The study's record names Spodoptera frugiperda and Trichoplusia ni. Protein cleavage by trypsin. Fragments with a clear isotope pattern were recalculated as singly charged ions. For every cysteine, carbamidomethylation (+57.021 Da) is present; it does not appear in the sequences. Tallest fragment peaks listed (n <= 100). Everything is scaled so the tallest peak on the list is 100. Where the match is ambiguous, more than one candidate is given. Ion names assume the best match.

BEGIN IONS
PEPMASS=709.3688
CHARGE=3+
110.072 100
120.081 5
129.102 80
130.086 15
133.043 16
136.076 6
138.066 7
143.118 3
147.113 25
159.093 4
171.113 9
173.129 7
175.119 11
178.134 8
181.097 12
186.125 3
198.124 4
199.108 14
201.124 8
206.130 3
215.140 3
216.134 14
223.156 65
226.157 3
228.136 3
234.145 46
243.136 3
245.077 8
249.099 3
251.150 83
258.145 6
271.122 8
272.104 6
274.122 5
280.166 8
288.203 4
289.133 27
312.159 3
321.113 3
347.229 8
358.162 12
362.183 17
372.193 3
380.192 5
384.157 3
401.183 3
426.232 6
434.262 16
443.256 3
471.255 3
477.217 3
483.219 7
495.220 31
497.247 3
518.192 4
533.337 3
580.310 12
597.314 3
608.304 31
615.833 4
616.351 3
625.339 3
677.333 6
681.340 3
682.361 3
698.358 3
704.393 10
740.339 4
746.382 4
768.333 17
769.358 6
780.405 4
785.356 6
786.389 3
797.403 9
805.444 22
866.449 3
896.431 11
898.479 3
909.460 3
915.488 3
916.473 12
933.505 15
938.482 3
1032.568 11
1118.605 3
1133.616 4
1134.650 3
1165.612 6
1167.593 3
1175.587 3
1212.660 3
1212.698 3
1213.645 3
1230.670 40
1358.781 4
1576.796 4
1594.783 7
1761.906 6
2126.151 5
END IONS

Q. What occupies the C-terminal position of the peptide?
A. K, that is, lysine.

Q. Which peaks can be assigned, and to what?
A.
  147.113 y1 +K
  234.145 y2 +S
  347.229 y3 +I
  434.262 y4 +S
  704.393 y7 +GNV
  805.444 y8 +T
  933.505 y9 +Q
  1032.568 y10 +V
  1133.616 y11 +T
  1230.670 y12 +P
  615.833 y12 2+
  938.482 y17 2+
  251.150 b2 +HL
  380.192 b3 +E
  495.220 b4 +D
  608.304 b5 +I
  768.333 b6 +C
  896.431 b7 +K
  497.247 b8 2+ +P
  129.102 y1-H2O
  130.086 y1-NH3
  216.134 y2-H2O
  915.488 y9-H2O
  916.473 y9-NH3
  1212.660 y12-H2O
  1213.645 y12-NH3
  362.183 b3-H2O
  1175.587 b10-H2O
  223.156 a2
  580.310 a5
  740.339 a6
  171.113 PT-CO internal
  173.129 TV-CO internal
  181.097 PT-H2O internal
  199.108 PT internal
  201.124 TV internal
  215.140 LE-CO internal
  226.157 KP internal
  228.136 VQ internal
  243.136 LE internal
  245.077 ED internal
  274.122 IC internal
  289.133 CK internal
  358.162 LED internal
  372.193 TGNV internal
  401.183 QTGN internal
  426.232 PTVQ internal
  518.192 EDIC internal
  110.072 H immonium
  133.043 C(cam) immonium

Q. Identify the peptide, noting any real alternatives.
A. HLEDICKPTVQTGNVSISK (near certain)

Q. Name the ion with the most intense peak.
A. m/z 110.072 is due to H immonium, that is, the immonium ion of histidine.

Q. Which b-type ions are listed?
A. b2, b3, b4, b5, b6, b7 and b8.